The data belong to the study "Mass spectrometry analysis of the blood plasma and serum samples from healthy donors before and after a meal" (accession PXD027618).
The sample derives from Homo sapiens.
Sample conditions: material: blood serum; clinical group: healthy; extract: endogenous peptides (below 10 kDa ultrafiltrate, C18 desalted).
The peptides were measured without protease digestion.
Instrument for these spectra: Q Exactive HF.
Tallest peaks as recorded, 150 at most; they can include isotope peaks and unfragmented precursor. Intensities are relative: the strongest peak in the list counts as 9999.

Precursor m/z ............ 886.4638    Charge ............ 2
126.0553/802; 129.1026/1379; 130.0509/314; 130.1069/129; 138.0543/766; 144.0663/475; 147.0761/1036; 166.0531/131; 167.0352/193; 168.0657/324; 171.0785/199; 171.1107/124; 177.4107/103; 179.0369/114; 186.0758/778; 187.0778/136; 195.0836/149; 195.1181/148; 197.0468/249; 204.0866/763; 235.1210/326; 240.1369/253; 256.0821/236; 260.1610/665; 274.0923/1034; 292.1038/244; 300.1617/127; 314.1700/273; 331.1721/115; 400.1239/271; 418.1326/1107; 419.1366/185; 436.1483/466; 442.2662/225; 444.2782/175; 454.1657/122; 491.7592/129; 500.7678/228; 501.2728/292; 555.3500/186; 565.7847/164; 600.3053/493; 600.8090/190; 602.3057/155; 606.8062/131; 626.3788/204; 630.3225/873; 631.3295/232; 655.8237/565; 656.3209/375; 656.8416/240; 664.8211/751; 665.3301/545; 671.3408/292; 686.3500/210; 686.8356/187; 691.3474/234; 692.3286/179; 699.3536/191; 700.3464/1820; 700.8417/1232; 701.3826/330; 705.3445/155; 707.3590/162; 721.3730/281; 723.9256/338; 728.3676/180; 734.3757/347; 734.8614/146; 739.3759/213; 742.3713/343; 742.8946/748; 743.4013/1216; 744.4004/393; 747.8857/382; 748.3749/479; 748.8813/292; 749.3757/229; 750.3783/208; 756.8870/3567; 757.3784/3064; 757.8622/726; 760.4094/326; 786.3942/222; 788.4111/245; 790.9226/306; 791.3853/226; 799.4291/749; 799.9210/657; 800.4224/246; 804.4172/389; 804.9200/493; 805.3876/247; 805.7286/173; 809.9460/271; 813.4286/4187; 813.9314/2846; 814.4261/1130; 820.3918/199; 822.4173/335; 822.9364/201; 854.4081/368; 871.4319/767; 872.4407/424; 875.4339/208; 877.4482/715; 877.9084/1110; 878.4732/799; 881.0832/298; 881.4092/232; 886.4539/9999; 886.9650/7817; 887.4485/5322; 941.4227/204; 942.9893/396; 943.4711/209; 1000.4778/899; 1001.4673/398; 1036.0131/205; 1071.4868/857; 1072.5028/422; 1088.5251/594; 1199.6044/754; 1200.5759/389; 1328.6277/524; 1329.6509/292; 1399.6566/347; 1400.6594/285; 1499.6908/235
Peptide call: KERQEAEEAKEALLQ
P(correct): 99%
Mods: none | Formula: C74H126N22O28 | Calculated monoisotopic mass: 1770.9112 Da | Precursor error: +1.0 ppm | Intensity explained: 34% | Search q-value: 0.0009 | Species: Homo sapiens | Residues the ladder does not order: E2-E5
Fragment assignments:
130.0509: y1-NH3
147.0761: y1
240.1369: b2-H2O
260.1610: y2
314.1700: int(EAL)
442.2662: int(KEAL)
444.2782: y4
600.3053: b10++
600.8090: b10++ isotope
606.8062: y11-H2O++
655.8237: b11-H2O++
656.3209: b11-H2O++ isotope
664.8211: b11++
671.3408: b5
691.3474: b12-H2O++
700.3464: b12++
700.8417: b12++ isotope
742.3713: b6
747.8857: b13-H2O++
748.3749: b13-NH3++
748.8813: b13-NH3++ isotope
756.8870: b13++
804.4172: b14-H2O++
804.9200: b14-NH3++
813.4286: b14++
813.9314: b14++ isotope
814.4261: b14++ 2nd isotope
822.4173: y14++
854.4081: b7-NH3
871.4319: b7
872.4407: b7 isotope
877.4482: precursor-H2O++
1000.4778: b8
1071.4868: b9
1199.6044: b10
1328.6277: b11
1399.6566: b12
1400.6594: b12 isotope